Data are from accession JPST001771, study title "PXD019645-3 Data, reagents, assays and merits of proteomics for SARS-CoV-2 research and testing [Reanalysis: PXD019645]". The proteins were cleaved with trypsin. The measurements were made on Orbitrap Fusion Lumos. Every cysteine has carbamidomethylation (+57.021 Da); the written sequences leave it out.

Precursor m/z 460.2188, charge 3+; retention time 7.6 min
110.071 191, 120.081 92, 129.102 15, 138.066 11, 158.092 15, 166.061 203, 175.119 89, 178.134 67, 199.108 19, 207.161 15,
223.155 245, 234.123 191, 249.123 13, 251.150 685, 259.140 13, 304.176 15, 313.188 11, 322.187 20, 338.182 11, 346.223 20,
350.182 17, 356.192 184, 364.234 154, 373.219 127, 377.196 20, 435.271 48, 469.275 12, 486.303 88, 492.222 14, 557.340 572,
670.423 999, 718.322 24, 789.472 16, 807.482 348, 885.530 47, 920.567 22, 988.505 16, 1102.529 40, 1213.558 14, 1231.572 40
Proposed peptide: FEDRLPEDMAR
Certainty: fairly high
Competing matches: none close
Elemental formula: C58H91N17O20S
Theoretical neutral mass: 1377.6347 Da
Error: -0.1 ppm
Backbone bonds with an ion: 6 of 10
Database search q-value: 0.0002
Order not shown by the fragments: D3-L5, P6-E7, M9-A10
Marked peaks: 120.08 (imm F), 175.12 (y1), 1231.57 (y10), 1102.53 (y9), 718.32 (y6), 377.20 (y3), 158.09 (y1-NH3), 492.22 (y4), 1213.56 (y10-H2O), 249.12 (a2)